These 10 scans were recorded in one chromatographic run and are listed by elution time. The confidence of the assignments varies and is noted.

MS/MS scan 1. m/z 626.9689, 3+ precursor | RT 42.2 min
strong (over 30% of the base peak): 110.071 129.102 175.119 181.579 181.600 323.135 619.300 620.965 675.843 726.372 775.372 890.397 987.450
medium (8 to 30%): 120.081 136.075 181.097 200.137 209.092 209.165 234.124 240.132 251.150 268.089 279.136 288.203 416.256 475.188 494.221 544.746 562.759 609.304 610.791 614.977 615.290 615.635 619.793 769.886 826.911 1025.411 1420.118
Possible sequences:
- EPNSTILHPN(deam)GGTEQGAR (0.99)
Chemical formula: C77H123N25O30; Matched intensity: 48%; Residues the ladder does not order: E1-P2, G11-A17
Annotated peaks:
y1: 175.119
y8: 775.372
y9: 890.397
y10: 987.450
y11++: 562.759
y12++: 619.300
y13++: 675.843
y14++: 726.372
y15++: 769.886
y16++: 826.911
y12-NH3++: 610.791
b2-H2O: 209.092
b3-H2O: 323.135
p-H2O+++: 620.965
int. LH: 251.150
imm(H): 110.071

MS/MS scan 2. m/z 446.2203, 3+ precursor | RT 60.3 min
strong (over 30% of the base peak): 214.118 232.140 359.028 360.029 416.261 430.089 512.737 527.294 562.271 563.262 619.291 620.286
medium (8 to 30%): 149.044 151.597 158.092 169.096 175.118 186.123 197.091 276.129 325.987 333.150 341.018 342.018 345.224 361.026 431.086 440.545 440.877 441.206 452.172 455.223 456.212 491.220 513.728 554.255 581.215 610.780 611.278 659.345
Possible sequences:
- VNVDEVGGEALGR plus a sodium ion in place of a proton (+21.982 Da), site not determined (0.90)
Annotated peaks:
y1: 175.118
y2: 232.140
y3: 345.224
y4: 416.261
y7: 659.345
y10++: 512.737
y11++: 562.271
y12++: 619.291
b2: 214.118
y1-NH3: 158.092
y5-H2O: 527.294
y12-NH3++: 610.780
b2-NH3: 197.091
a2: 186.123
p-NH3+++: 440.545
p-NH3+++ M+1: 440.877
y12-NH3++ M+1: 611.278

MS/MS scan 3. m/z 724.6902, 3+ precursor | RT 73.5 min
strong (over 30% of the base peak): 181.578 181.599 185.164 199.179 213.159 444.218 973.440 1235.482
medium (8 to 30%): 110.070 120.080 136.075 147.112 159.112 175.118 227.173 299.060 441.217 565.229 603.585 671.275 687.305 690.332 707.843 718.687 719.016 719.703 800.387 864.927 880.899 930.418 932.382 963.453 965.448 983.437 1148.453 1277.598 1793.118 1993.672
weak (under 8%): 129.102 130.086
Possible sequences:
- LISVDTEHSNIYLQN(deam)GPDR (0.90)
Chemical formula: C93H146N26O34; Matched intensity: 44%; Residues the ladder does not order: S3-E7, S9-I11, Q14-N15, G16-D18
Annotated peaks:
y1: 175.118
y4: 444.218
y6: 687.305
y7: 800.387
y8: 963.453
y11: 1277.598
y12++: 707.843
y17++: 973.440
b2: 227.173
b15++: 864.927
a2: 199.179
p-H2O+++: 718.687
p-NH3+++: 719.016
imm(H): 110.070
imm(Y): 136.075

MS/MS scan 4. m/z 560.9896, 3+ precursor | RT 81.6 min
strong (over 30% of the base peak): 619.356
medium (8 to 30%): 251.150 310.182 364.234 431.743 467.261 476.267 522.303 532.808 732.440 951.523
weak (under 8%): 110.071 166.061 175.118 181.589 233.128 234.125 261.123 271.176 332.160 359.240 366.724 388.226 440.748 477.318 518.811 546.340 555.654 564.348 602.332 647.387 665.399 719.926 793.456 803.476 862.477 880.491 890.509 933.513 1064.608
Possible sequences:
- VLEREPGHLKALYR (0.30)
Annotated peaks:
y1: 175.118
y4: 522.303
imm(H): 110.071

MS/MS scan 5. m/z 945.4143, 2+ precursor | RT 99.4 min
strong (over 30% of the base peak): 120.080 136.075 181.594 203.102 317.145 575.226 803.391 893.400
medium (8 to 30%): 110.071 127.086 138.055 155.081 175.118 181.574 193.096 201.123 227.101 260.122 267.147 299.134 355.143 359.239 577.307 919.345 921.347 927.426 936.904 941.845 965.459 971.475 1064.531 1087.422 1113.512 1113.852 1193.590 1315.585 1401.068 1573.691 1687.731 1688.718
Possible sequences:
- YGPPC(cam)PSC(cam)PAPEFLGGPS (0.90)
Chemical formula: C84H120N20O26S2; Matched intensity: 60%; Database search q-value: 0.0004; Residues the ladder does not order: Y1-C5, P6-C8, P9-A10, P11-E12, F13-L14, P17-S18
Annotated peaks:
y2: 203.102
y3: 260.122
y4: 317.145
y6: 577.307
y8: 803.391
y10: 971.475
y13: 1315.585
b5: 575.226
b8: 919.345
b10: 1087.422
b14: 1573.691
b16: 1687.731
y4-H2O: 299.134
y11-H2O: 1113.512
a2: 193.096
p-NH3++: 936.904
int. GP-CO: 127.086
int. GP: 155.081
int. PE: 227.101
int. PPC(cam): 355.143
imm(F): 120.080
imm(Y): 136.075

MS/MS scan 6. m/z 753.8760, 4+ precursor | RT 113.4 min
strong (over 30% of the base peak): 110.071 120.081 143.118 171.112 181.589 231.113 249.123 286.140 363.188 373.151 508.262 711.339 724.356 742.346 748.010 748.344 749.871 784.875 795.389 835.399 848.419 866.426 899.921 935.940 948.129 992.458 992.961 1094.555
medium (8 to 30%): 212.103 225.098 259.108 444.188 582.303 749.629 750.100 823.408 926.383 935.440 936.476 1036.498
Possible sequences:
- VADALTNAVAHVDDMPNALSALSDLH(ox)AHK (0.20)
- VADALTNAVAHVDDMPNALSALSDLHAH(ox)K (0.20)
The peaks do not settle the modification site.
Annotated peaks (first sequence):
y4: 508.262
y7: 823.408
y8: 936.476
y10: 1094.555
y24+++: 848.419
y27+++: 948.129
b2: 171.112
b3: 286.140
a2: 143.118
p-NH3++++: 749.629
imm(H): 110.071

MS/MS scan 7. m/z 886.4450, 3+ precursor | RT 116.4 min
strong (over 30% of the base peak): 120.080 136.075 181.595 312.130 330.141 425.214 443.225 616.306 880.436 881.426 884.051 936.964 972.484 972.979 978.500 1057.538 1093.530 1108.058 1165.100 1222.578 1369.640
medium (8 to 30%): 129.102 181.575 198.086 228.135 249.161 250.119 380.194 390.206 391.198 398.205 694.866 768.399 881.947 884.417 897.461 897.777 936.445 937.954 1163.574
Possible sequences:
- GGNTLTGLALNYIFEN(deam)SFKPEAGSR (0.90)
Chemical formula: C118H181N31O39; Matched intensity: 66%; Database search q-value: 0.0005; Residues the ladder does not order: G1-T4, G7-L8, L10-I13, S17-K19, P20-E21, A22-R25
Annotated peaks:
y4: 390.206
y6: 616.306
y9: 978.500
y10: 1093.530
y11: 1222.578
y12: 1369.640
y16++: 936.964
y17++: 972.484
y19++: 1057.538
y20++: 1108.058
b4: 330.141
b5: 443.225
b4-H2O: 312.130
b5-H2O: 425.214
b9-NH3: 768.399
p-H2O+++: 880.436
int. LN: 228.135
int. LNY: 391.198
imm(F): 120.080
imm(Y): 136.075
y17++ M+1: 972.979

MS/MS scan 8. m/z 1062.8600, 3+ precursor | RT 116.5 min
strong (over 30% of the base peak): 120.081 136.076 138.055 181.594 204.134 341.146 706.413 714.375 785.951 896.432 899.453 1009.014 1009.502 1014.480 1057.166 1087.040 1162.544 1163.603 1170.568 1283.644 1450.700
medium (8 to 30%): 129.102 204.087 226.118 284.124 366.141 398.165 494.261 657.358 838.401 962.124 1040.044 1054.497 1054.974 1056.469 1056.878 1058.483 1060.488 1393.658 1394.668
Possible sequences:
- VPGPLEIPSGMEDAGPGADIIGVN(deam)GQGPNLEGK (0.90)
Chemical formula: C137H220N36O49S; Matched intensity: 45%; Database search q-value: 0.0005; Residues the ladder does not order: V1-I7, P8-A14, P16-I20, G22-V23, G25-Q26, P28-E31, G32-K33
Annotated peaks:
y2: 204.134
y6: 657.358
y7: 714.375
y9: 899.453
y10: 1014.480
y12: 1170.568
y13: 1283.644
b7: 706.413
b14: 1393.658
b15: 1450.700
y1-H2O: 129.102
p-NH3+++: 1057.166
int. AGP: 226.118
int. DAGP: 341.146
int. PGPLE: 494.261
b14 M+1: 1394.668

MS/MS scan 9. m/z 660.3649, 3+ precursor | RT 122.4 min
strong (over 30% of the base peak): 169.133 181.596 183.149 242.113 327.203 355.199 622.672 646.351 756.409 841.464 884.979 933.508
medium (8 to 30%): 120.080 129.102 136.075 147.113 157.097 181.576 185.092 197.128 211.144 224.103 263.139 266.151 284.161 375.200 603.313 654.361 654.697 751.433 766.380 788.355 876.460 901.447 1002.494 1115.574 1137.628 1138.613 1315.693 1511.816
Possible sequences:
- LPSGLPVSLLTLYLDNNK and a sodium ion in place of a proton (+21.982 Da), position not fixed by the fragments (0.90)
Annotated peaks:
y1: 147.113
y3: 375.200
y6: 788.355
y7: 901.447
y8: 1002.494
y9: 1115.574
y11: 1315.693
y13: 1511.816
y13++: 756.409
y15++: 841.464
y16++: 884.979
y17++: 933.508
y17+++: 622.672
b2: 211.144
b4: 355.199
b8: 751.433
y1-H2O: 129.102
y16-NH3++: 876.460
a2: 183.149
a4: 327.203
p-H2O+++: 654.361
p-NH3+++: 654.697
int. PS-CO: 157.097
int. PV-CO: 169.133
int. PS: 185.092
int. PV: 197.128
int. PSG-H2O: 224.103
int. PSG: 242.113
int. PVS-H2O: 266.151
int. PVS: 284.161
imm(Y): 136.075

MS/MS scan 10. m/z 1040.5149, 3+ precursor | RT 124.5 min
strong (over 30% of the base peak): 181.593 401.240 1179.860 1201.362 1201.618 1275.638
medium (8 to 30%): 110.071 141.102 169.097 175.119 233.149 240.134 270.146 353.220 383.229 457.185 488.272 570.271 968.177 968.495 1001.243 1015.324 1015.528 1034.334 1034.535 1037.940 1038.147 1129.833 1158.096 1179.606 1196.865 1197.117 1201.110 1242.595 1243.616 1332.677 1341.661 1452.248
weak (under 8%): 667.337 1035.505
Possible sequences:
- GC(cam)PAALPLSNLYETLGVVGSTTTQLYTDR with a sodium ion in place of a proton (+21.982 Da) (unlocalised) (0.40)
Annotated peaks:
y1: 175.119
y5: 667.337
y11: 1242.595
y12: 1341.661
y23++: 1275.638
b5: 457.185
b6: 570.271

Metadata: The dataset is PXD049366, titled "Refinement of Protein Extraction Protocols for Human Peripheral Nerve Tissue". Sample from Homo sapiens. Cleavage enzyme: trypsin. Instrument: Orbitrap Eclipse; fragmentation: HCD.